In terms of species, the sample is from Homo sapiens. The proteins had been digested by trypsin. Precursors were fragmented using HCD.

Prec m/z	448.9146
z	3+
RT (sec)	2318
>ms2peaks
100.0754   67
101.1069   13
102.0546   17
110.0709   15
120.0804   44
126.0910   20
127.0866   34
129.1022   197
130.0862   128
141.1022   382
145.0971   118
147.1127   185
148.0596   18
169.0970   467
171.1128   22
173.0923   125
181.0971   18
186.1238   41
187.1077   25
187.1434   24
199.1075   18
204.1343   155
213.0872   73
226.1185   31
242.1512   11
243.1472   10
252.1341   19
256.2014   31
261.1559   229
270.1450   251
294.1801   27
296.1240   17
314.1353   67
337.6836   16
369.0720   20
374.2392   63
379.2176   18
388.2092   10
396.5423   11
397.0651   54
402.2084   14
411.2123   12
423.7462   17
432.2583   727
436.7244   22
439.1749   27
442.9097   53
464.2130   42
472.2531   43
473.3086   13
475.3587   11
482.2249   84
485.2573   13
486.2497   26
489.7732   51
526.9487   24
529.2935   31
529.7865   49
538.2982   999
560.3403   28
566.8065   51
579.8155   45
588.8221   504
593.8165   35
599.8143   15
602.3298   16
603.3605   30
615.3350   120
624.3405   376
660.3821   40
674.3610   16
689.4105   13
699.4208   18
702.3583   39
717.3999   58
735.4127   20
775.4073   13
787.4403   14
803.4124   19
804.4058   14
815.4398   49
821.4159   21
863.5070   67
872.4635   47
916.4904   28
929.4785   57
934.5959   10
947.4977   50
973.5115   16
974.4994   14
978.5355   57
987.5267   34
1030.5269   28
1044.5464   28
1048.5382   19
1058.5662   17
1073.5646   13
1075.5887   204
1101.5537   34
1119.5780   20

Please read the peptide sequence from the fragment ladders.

The precursor ion (m/z 448.9146, charge 3+) has a neutral mass of 1343.722 Da.

Starting from water plus a proton (19.018), the y series reads from the C-terminus:
y1 147.1127: +128.0949 = K
y2 204.1343: +57.0216 = G
y3 261.1559: +57.0216 = G
y4 374.2392: +113.0833 = L/I
y5 473.3086: +99.0694 = V
y6 560.3403: +87.0317 = S
y8 863.5070: +303.1667 = a mass that would fit F + R
y9 978.5355: +115.0285 = D
y10 1075.5887: +97.0532 = P
MH+ exceeds the last y ion by 269.14, corresponding to a stretch that the mass alone does not identify

b ladder, starting at 1.007 for a proton, read from the N-terminus:
b2 169.0970: +168.0897 = a mass that would fit A + P
b3 270.1450: +101.0480 = T
b5 482.2249: +212.0799 = a mass that would fit D + P

Sequence with mass gaps: {168.0897}TPD{303.1667}SVLGGK. I and L are not distinguished.

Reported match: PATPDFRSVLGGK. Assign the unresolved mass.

168.0897 = PA (calculated 168.090)
303.1667 = FR (calculated 303.170)
Total: 1343.720 Da calculated, 1343.722 Da from the precursor.

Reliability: 99%
Interpreted peaks: 147.1127 [y1], 204.1343 [y2], 261.1559 [y3], 374.2392 [y4], 473.3086 [y5], 560.3403 [y6], 863.5070 [y8], 432.2583 [y8^2+], 978.5355 [y9], 489.7732 [y9^2+], 1075.5887 [y10], 538.2982 [y10^2+], 588.8221 [y11^2+], 624.3405 [y12^2+], 169.0970 [b2], 270.1450 [b3], 482.2249 [b5], 486.2497 [b9^2+], 599.8143 [b12^2+], 129.1022 [y1-H2O], 130.0862 [y1-NH3], 186.1238 [y2-H2O], 187.1077 [y2-NH3], 243.1472 [y3-H2O], 699.4208 [y7-NH3], 423.7462 [y8-NH3^2+], 1058.5662 [y10-NH3], 529.2935 [y10-H2O^2+], 529.7865 [y10-NH3^2+], 579.8155 [y11-H2O^2+], 615.3350 [y12-H2O^2+], 252.1341 [b3-H2O], 464.2130 [b5-H2O], 141.1022 [a2], 242.1512 [a3], 442.9097 [precursor-H2O^3+], 145.0971 [internal AT-CO], 171.1128 [internal LG], 173.0923 [internal AT], 181.0971 [internal TP-H2O], 199.1075 [internal TP], 213.0872 [internal PD], 296.1240 [internal TPD-H2O], 314.1353 [internal TPD], 702.3583 [internal PDFRSV], 101.1069 [immonium K], 120.0804 [immonium F]